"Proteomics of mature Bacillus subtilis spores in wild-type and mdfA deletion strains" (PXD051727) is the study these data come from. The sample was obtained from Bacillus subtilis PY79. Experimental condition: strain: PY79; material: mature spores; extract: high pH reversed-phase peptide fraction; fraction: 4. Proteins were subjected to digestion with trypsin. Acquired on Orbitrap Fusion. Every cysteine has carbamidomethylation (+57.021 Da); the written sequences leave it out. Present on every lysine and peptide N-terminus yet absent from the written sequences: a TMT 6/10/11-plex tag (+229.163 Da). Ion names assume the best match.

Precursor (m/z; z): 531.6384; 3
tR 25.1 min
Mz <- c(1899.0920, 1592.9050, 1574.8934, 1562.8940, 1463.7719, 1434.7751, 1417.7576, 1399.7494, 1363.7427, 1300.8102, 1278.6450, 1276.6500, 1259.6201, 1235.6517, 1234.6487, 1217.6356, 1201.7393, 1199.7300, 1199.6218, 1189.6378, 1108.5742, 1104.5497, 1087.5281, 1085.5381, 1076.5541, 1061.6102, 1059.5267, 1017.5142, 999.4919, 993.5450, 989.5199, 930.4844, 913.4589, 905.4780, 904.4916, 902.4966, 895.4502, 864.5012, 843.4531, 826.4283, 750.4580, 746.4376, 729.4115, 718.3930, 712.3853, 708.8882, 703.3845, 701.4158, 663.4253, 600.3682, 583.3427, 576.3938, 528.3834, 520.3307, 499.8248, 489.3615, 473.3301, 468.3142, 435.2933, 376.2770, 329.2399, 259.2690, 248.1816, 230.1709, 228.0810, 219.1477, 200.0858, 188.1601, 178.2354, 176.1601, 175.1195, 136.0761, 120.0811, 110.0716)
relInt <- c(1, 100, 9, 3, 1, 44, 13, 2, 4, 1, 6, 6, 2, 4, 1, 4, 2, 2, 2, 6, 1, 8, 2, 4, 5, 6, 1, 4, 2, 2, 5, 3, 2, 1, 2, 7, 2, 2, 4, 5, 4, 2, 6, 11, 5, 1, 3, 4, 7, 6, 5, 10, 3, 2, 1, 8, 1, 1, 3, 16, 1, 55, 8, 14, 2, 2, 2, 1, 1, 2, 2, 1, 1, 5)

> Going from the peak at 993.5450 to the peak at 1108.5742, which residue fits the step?
That is a gap of 115.0292, so it matches aspartate (D) (residue mass 115.0269).

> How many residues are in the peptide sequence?
Residues: 10.

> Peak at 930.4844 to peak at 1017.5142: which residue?
A residue mass of 87.0320, that of serine (S), matches the observed gap of 87.0298.

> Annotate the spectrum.
230.1709: whole tag | 329.2399: b1 | 376.2770: y1 | 468.3142: b2-17 | 489.3615: y2 | 576.3938: y3 | 583.3427: b3-17 | 600.3682: b3 | 663.4253: y4 | 701.4158: a4 | 712.3853: b4-17 | 729.4115: b4 | 750.4580: y5 | 826.4283: b5-17 | 843.4531: b5 | 864.5012: y6 | 902.4966: a6 | 913.4589: b6-17 | 930.4844: b6 | 989.5199: a7 | 993.5450: y7 | 1017.5142: b7 | 1076.5541: a8 | 1087.5281: b8-17 | 1104.5497: b8 | 1108.5742: y8 | 1189.6378: a9 | 1199.6218: b9-18 | 1217.6356: b9 | 1592.9050: precursor

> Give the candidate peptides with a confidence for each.
VRDENSSSLK (high)

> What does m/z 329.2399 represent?
That's b1 at m/z 329.2399, in other words the first residue (V), charge 1+.

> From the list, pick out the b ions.
b1, b3, b4, b5, b6, b7, b8 and b9.

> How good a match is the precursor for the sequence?
The error is -0.1 ppm, given a calculated m/z of 531.6385.

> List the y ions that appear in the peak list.
y1, y2, y3, y4, y5, y6, y7 and y8.